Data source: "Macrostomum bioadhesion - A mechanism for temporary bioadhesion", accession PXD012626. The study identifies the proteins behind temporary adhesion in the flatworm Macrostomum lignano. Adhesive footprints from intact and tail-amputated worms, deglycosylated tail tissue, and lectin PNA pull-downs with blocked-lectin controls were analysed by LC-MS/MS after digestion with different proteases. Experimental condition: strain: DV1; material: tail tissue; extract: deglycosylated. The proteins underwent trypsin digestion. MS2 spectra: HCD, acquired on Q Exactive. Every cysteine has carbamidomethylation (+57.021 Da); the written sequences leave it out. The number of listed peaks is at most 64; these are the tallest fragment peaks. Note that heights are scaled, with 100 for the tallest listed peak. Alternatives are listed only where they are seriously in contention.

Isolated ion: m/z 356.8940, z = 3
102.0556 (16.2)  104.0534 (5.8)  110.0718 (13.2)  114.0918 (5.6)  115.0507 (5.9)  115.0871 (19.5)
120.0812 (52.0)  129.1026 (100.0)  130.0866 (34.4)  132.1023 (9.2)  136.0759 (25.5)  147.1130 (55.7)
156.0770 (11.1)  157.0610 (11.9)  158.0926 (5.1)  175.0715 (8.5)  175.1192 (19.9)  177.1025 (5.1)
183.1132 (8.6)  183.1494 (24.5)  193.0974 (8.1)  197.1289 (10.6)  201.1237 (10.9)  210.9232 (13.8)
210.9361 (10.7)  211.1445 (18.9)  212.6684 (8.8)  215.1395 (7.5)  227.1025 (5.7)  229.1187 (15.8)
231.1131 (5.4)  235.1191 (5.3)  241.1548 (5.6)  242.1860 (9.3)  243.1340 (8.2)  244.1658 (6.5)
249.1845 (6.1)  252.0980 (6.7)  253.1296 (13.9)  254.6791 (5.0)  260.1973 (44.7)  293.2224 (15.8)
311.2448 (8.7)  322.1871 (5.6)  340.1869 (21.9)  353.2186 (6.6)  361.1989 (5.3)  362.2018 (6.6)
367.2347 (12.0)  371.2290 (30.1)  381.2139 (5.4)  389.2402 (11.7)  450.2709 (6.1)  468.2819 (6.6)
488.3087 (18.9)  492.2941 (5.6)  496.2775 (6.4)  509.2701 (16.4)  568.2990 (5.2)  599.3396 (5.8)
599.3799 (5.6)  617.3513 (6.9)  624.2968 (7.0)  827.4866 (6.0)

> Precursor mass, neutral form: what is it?
The value is 1067.660 Da, the product of (m/z − 1.00728) and 3.

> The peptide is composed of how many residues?
9 residues.

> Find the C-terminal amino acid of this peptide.
K (lysine).

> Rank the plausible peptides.
1) LKPLEVELK, probability 0.99

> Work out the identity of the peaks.
102.0556: imm E
129.1026: y1-H2O
130.0866: y1-NH3
147.1130: y1
242.1860: b2
260.1973: y2
311.2448: a3
340.1869: int PLE
371.2290: y3-H2O
389.2402: y3
468.2819: int KPLE
488.3087: y4
568.2990: int PLEVE
599.3396: y5-H2O
617.3513: y5
827.4866: y7